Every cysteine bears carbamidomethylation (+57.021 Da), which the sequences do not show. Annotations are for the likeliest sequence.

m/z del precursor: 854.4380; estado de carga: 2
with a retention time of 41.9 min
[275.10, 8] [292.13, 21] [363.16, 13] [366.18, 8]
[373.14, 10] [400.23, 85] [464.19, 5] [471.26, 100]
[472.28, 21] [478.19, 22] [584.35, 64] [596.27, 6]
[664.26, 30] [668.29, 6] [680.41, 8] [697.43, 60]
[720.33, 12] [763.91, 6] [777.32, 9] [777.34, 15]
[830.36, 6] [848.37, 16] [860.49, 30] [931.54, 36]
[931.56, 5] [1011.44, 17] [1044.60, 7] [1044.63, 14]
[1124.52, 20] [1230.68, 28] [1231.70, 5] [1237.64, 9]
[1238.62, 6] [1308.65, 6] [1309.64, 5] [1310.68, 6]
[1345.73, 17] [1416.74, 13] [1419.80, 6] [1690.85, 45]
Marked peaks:
m/z 400.23: y3
m/z 471.26: y4
m/z 584.35: y5
m/z 697.43: y6
m/z 860.49: y7
m/z 931.54: y8
m/z 1044.63: y9
m/z 1230.68: y11
m/z 1345.73: y12
m/z 1416.74: y13
m/z 292.13: b2
m/z 363.16: b3
m/z 478.19: b4
m/z 664.26: b6
m/z 777.34: b7
m/z 848.37: b8
m/z 1011.44: b9
m/z 1124.52: b10
m/z 1308.65: b12
m/z 680.41: y6-NH3
m/z 763.91: y14-H2O²⁺
m/z 275.10: b2-NH3
m/z 830.36: b8-H2O
Best hit: YQADGELAYILAPQR
P(correct): 99%
Chemical formula: C77H118N20O24 | Monoisotopic mass: 1706.8628 Da | Error: -0.8 ppm | Backbone bonds with an ion: 10 of 14 | Source protein: Large ribosomal subunit protein uL2 (rplB, B8H4D7) | Position in protein: 95-109 | Organism: Caulobacter vibrioides | Residues whose order the peaks leave open: Y1-Q2, G5-E6, P13-R15

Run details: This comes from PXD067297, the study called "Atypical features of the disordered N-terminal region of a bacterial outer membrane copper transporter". Organism of origin: Caulobacter vibrioides NA1000. Digestion enzyme: trypsin. The data come from timsTOF Pro.